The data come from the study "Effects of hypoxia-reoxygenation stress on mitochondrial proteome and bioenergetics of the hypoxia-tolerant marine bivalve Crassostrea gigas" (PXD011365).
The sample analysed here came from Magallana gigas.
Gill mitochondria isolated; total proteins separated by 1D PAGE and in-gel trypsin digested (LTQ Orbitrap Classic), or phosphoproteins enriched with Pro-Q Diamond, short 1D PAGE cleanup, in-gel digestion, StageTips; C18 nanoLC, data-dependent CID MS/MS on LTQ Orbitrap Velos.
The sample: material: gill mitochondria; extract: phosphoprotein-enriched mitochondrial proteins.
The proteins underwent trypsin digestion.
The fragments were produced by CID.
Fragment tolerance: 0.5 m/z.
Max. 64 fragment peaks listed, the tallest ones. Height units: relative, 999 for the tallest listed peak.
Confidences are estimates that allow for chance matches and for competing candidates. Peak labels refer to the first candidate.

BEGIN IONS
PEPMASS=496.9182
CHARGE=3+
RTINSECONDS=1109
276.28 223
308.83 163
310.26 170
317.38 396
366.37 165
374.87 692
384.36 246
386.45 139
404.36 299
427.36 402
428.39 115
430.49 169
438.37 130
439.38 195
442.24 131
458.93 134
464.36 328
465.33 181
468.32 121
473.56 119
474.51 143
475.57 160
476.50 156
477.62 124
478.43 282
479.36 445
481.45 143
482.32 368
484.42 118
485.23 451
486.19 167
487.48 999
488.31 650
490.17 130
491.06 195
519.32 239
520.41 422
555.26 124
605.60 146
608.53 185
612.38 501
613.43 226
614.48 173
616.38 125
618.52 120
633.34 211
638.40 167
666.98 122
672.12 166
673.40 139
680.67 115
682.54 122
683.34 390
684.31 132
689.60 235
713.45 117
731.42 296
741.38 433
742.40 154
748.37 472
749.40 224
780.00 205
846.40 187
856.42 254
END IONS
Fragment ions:
- 276.28: y2
- 317.38: y5^2
- 374.87: y6^2
- 384.36: b3
- 404.36: y3
- 439.38: y7^2
- 519.32: y4
- 612.38: b5
- 613.43: b5 isotope
- 616.38: y5-NH3
- 633.34: y5
- 666.98: y11^2
- 741.38: b6
- 742.40: b6 isotope
- 748.37: y6
- 749.40: y6 isotope
- 856.42: b7
Call: RVQDLEDNDKTR
Chance of being right: 99%
Mods: none
Chemical formula: C59H101N21O24
Calculated monoisotopic mass: 1487.7328 Da
Explained intensity: 32%
Backbone bonds with an ion: 8 of 11
Residues the ladder does not order: V2-Q3, D4-L5, T11-R12